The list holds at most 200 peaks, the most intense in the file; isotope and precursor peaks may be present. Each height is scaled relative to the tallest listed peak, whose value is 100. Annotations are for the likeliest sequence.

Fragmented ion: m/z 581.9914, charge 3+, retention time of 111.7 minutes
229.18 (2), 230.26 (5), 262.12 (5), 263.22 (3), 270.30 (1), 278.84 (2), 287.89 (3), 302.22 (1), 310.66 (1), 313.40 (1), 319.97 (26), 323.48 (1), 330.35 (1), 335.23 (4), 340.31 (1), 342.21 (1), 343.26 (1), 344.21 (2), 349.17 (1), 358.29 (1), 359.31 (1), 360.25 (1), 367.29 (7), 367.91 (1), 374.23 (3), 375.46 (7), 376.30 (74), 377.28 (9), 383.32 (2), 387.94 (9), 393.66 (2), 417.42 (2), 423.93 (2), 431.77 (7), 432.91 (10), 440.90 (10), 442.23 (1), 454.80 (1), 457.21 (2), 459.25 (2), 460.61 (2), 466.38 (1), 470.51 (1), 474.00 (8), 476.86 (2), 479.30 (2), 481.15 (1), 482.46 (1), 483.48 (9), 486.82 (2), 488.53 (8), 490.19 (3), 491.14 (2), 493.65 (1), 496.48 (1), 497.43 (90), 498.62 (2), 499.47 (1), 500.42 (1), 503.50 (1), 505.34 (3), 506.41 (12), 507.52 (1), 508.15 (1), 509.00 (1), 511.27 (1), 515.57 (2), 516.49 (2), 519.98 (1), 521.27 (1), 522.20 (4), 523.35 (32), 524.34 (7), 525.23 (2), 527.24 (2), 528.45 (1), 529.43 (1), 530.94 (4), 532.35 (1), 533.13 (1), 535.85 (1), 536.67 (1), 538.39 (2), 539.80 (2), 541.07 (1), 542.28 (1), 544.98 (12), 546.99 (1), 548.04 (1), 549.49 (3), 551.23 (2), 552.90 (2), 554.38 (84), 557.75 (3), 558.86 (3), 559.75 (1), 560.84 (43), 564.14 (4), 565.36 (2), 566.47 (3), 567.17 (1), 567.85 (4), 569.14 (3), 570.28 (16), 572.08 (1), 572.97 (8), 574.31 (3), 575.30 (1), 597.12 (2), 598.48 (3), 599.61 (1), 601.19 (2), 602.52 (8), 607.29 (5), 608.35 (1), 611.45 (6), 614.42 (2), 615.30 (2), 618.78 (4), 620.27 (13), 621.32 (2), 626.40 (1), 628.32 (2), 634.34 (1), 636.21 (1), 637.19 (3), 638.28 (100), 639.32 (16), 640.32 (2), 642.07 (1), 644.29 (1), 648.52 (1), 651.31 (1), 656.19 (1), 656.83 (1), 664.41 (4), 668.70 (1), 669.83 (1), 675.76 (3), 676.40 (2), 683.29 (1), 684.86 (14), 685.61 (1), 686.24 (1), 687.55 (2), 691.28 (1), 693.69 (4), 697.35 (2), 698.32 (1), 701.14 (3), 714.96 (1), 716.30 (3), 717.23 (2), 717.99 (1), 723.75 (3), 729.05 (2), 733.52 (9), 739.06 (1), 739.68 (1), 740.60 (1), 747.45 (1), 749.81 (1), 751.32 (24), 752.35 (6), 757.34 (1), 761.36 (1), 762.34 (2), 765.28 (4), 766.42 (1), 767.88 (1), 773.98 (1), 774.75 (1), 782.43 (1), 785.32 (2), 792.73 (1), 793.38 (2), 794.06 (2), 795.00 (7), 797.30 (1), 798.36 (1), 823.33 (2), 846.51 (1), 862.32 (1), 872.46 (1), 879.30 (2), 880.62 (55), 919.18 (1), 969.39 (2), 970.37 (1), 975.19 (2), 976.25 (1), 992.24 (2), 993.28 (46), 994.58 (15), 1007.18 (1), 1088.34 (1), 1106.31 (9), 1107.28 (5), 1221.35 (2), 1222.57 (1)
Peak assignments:
319.97 y3 2+
376.30 y1
377.28 y1 M+1
432.91 y5 2+
440.90 b6 2+
497.43 b7 2+
506.41 b2
507.52 b2 M+1
523.35 y2
524.34 y2 M+1
544.98 b8-H2O 2+
607.29 b3
608.35 b3 M+1
620.27 y3-H2O or y9 2+
638.28 y3
639.32 y3 M+1
664.41 b4
684.86 b10 2+
733.52 y4-H2O
751.32 y4
752.35 y4 M+1
765.28 b5
766.42 b5 M+1
880.62 b6
Peptide call: [TMT6plex]-YITGTDILDM[Oxidation]K[TMT6plex] (high, 99%)
Mods: a TMT 6/10/11-plex tag on the N-terminus, oxidation on M10 and a TMT 6/10/11-plex tag on K11
Chemical formula: C72[13C]8H132N14[15N]2O24S
Theoretical neutral mass: 1742.9530 Da
Intensity explained: 48%
Backbone bonds with an ion: 9 of 10
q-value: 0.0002
Species: Homo sapiens
Residues the ladder does not order: Y1-I2

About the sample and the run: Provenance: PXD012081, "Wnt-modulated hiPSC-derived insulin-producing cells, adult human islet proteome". Organism(s): Homo sapiens. Sample details: run type: fraction series; material: hiPSC-derived pancreatic endocrine cells and adult pancreatic islets (mixed in TMT pool); extract: basic pH reversed-phase peptide fraction. Digest: trypsin. Spectra were recorded on Orbitrap Fusion using CID fragmentation. Expect fragment mass errors of up to 0.5 m/z.